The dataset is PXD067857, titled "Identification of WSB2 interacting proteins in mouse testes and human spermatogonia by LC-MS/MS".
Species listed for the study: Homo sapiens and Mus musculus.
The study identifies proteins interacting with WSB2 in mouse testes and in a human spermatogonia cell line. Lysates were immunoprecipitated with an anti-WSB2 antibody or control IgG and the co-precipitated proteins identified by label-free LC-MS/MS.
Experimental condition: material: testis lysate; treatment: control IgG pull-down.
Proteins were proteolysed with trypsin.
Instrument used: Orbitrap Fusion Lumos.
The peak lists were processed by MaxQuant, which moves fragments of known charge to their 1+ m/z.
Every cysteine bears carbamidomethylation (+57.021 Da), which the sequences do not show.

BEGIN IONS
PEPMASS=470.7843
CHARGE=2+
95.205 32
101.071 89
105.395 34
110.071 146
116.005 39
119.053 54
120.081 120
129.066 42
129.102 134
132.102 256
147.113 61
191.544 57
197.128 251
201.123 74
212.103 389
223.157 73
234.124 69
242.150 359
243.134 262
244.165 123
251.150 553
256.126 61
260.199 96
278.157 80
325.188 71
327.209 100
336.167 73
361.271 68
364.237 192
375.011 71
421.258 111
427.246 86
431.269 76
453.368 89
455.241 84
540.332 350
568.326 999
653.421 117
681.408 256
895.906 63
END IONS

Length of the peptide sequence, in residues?
A total of 8 residues.

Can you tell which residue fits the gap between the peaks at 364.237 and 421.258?
Gap 57.021: glycine (G), residue mass 57.021.

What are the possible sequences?
1) LHLGFIQI [99%]

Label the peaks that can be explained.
{"b5": 568.33, "b2": 251.15, "y2-H2O": 242.15, "a5": 540.33, "y2-NH3": 243.13, "y1": 132.10, "b6": 681.41, "b3": 364.24, "Imm-H": 110.07, "Imm-F": 120.08, "b4": 421.26, "Imm-Q": 101.07, "HLGF internal": 455.24, "LGFI internal": 431.27, "a2": 223.16}

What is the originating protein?
Putative RNA-binding protein Luc7-like 1 (LUC7L, Q9NQ29, Homo sapiens), residues 214 to 221 (shared; other genes: 1).

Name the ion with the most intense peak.
m/z 568.326 is assigned as b5, that is, the first 5 residues (LHLGF), charge 1+.

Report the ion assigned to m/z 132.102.
The signal at m/z 132.102 is annotated y1: the last residue (I), charge 1+.

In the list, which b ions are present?
b2, b3, b4, b5 and b6.